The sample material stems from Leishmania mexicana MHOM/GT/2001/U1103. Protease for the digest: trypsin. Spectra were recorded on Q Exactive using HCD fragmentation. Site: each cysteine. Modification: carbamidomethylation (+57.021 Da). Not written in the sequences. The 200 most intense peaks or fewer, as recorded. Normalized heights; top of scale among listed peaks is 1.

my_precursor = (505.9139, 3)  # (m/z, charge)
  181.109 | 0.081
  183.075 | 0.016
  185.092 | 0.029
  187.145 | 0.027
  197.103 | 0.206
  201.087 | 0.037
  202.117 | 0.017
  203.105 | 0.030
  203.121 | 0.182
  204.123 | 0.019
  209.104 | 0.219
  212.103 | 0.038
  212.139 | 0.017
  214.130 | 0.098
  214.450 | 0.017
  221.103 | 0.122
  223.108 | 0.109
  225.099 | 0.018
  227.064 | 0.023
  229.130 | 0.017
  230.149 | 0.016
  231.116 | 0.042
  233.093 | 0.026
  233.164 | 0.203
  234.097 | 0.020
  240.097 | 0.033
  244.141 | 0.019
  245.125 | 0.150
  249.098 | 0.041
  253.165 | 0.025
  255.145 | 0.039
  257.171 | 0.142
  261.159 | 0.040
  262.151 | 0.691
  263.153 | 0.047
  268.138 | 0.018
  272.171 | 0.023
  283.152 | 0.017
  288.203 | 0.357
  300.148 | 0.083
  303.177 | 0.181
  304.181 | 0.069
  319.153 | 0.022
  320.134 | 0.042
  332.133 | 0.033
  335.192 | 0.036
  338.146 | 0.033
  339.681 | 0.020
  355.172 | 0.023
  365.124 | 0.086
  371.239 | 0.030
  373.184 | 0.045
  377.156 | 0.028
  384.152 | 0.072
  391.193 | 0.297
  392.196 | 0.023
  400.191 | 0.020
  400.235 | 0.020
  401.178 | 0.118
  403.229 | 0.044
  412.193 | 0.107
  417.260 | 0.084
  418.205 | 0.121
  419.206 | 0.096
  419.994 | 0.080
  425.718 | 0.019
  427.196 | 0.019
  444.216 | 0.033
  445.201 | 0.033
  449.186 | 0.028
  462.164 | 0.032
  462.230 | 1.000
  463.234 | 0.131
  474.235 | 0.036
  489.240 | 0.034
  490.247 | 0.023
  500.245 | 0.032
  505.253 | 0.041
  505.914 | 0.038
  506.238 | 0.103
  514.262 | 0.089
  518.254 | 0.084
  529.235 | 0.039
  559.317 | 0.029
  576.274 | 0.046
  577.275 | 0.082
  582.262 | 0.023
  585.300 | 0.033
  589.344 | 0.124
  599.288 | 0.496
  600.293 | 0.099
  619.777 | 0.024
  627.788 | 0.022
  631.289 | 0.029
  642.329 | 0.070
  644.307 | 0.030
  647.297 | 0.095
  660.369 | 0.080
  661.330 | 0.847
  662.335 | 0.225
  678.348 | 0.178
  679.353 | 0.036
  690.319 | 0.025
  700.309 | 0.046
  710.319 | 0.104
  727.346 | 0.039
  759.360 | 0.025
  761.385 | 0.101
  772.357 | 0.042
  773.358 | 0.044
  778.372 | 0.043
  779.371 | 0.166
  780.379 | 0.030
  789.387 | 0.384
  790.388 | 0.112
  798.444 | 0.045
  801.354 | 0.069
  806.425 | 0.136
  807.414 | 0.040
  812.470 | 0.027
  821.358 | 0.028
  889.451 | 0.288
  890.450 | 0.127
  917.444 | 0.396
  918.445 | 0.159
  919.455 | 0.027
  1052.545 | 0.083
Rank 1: FLREDQQHAESR
How sure: secure, 99%
Mass error: -1.8 ppm
Species: Leishmania mexicana
Peak assignments: 462.230 y4, 661.330 b5, 262.151 y2, 599.288 y5, 917.444 b7, 789.387 b6, 391.193 y3, 889.451 a7, 662.335 b5 iso1, 209.104 int. HA, 233.164 a2, 918.445 b7 iso1, 245.125 y2-NH3, 463.234 y4 iso1, 890.450 a7 iso1, 401.178 int. RED, 790.388 b6 iso1, 223.108 y4-NH3++, 710.319 y6-NH3, 600.293 y5 iso1, 514.262 int. LRED, 417.260 b3, 300.148 y5++, 181.109 int. HA-CO, 263.153 y2 iso1, 373.184 y3-H2O, 772.357 b6-NH3, 320.134 int. HAE-H2O, 261.159 b2, 529.235 int. REDQ, 727.346 y6, 505.914 precursor+++, 201.087 int. AE, 444.216 y4-H2O, 338.146 int. HAE, 445.201 y4-NH3, 644.307 b5-NH3, 919.455 b7 iso2, 619.777 y10-NH3++, 582.262 y5-NH3, 355.172 y6-H2O++, 392.196 y3 iso1, 400.235 b3-NH3, 244.141 y2-H2O, 183.075 int. AE-H2O